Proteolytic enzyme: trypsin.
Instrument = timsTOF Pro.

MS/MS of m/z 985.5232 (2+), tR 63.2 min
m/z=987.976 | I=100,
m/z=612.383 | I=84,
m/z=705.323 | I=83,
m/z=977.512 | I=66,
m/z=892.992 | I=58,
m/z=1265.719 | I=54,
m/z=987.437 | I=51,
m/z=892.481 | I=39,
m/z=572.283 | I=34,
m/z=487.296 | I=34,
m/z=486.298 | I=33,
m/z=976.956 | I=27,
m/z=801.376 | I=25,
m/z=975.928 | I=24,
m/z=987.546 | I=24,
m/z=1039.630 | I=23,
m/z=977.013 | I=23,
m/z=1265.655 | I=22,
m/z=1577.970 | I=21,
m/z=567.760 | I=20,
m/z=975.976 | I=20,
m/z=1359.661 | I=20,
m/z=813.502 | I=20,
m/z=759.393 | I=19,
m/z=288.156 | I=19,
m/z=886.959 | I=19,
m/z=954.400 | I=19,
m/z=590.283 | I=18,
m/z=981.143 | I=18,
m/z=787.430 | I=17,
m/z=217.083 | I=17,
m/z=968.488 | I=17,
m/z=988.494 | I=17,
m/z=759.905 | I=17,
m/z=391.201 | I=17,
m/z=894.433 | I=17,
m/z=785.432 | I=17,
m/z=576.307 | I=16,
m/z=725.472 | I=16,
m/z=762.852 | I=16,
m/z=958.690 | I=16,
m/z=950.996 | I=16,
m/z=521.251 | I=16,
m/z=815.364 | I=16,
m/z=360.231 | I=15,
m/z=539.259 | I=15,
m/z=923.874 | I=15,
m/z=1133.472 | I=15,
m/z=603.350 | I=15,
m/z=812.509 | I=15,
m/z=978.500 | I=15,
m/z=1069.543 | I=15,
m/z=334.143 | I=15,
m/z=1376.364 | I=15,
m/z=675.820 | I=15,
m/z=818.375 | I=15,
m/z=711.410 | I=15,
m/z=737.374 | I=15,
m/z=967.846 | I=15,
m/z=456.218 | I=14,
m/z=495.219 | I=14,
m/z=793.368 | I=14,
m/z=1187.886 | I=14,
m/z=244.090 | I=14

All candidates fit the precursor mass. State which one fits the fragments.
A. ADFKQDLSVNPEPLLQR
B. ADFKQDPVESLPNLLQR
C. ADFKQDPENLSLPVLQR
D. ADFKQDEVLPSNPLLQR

Candidate C, ADFKQDPENLSLPVLQR. b and y ions matched in the spectrum: 5 for A, 5 for B, 9 for C and 6 for D.

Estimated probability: 99%
Peak annotations:
* 612.383 = y(5)
* 725.472 = y(6)
* 812.509 = y(7)
* 1039.630 = y(9)
* 1265.719 = y(11)
* 892.481 = y(15)++
* 334.143 = b(3)
* 590.283 = b(5)
* 705.323 = b(6)
* 572.283 = b(5)-H2O
* 977.013 = precursor-NH3++
* 391.201 = DFK internal